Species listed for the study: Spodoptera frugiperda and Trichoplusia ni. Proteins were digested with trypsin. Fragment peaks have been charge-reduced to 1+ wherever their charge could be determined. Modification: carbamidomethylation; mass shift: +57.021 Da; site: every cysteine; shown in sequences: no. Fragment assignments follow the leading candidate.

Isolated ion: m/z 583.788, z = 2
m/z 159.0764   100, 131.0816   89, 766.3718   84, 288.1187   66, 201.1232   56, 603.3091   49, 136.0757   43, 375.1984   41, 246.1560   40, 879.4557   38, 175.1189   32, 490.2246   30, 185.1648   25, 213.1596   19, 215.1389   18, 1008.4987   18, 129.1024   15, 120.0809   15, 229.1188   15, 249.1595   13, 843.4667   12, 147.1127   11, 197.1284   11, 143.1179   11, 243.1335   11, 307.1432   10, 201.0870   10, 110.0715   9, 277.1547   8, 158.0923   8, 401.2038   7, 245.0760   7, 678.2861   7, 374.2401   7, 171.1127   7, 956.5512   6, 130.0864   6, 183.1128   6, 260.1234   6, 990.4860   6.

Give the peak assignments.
[(175.1189, "y1 +R"), (246.1560, "y2 +A"), (375.1984, "y3 +E"), (490.2246, "y4 +D"), (603.3091, "y5 +L"), (766.3718, "y6 +Y"), (879.4557, "y7 +L"), (1008.4987, "y8 +E"), (159.0764, "b2 +SA"), (288.1187, "b3 +E"), (401.2038, "b4 +L"), (158.0923, "y1-NH3"), (990.4860, "y8-H2O"), (131.0816, "a2"), (260.1234, "a3"), (201.0870, "int(AE)"), (201.1232, "int(LD-CO)"), (215.1389, "int(EL-CO)"), (229.1188, "int(LD)"), (243.1335, "int(EL)"), (245.0760, "int(DE)"), (249.1595, "int(LY-CO)"), (277.1547, "int(LY)"), (136.0757, "imm. Y")]

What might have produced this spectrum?
SAELYLDEAR - confident, 99%

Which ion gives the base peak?
mz=159.0764; ion=b2; description=the first 2 residues (SA), charge 1+

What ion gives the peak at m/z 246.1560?
It is y2 at m/z 246.1560: the last 2 residues (AR), charge 1+.

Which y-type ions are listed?
y1, y2, y3, y4, y5, y6, y7 and y8.